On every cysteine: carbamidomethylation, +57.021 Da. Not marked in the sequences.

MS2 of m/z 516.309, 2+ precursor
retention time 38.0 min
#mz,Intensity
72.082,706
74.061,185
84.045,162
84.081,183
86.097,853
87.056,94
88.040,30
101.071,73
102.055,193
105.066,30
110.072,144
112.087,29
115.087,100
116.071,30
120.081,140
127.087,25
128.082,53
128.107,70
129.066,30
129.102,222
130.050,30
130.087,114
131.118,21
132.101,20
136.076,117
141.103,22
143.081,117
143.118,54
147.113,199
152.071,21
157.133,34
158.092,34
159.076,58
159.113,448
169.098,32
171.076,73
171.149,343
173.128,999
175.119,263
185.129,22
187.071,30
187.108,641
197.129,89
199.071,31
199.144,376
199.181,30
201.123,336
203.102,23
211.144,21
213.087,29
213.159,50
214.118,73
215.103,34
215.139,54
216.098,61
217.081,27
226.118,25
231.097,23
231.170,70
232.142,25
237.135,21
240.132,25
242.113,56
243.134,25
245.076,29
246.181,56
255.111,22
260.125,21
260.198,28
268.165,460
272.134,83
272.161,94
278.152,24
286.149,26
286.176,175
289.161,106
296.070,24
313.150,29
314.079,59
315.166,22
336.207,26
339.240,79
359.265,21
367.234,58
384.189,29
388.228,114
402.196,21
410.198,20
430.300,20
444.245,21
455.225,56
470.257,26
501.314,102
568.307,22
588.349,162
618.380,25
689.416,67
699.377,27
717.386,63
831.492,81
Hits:
1. SIAAATSALVK: confident, 99%
Molecular formula: C45H82N12O15
Calculated mass: 1030.6023 Da
Matched intensity: 40%
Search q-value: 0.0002
Neutral mass: 1030.603 Da
Order not shown by the fragments: S1-I2, T6-S7
Assignments: 147.113 (y1), 246.181 (y2), 359.265 (y3), 430.300 (y4), 618.380 (y6), 689.416 (y7), 831.492 (y9), 201.123 (b2), 272.161 (b3), 129.102 (y1-H2O), 130.087 (y1-NH3), 336.207 (y7-H2O^2), 173.128 (a2), 214.118 (internal-AAA), 242.113 (internal-ATS-H2O), 260.125 (internal-ATS), 315.166 (internal-AAAT), 72.082 (immonium V), 74.061 (immonium T), 84.081 (immonium K-NH3), 86.097 (immonium L/I)

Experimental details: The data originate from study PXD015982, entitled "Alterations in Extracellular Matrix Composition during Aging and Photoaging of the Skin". Source species: Homo sapiens. The study examines how intrinsic aging and photoaging change the proteomic composition of the human dermal extracellular matrix. Skin from six donors in two groups (likely young and aged) was sampled at the hip, the inner arm (sun-protected) and the forearm (sun-exposed). Each sample was split into sequential cellular, soluble ECM and insoluble ECM fractions, which were analysed separately. Experimental condition: material: skin, forearm (sun-exposed); extract: cellular fraction (NaCl/CHAPS). Digestion was done with trypsin. The peptides were measured on LTQ Orbitrap Velos.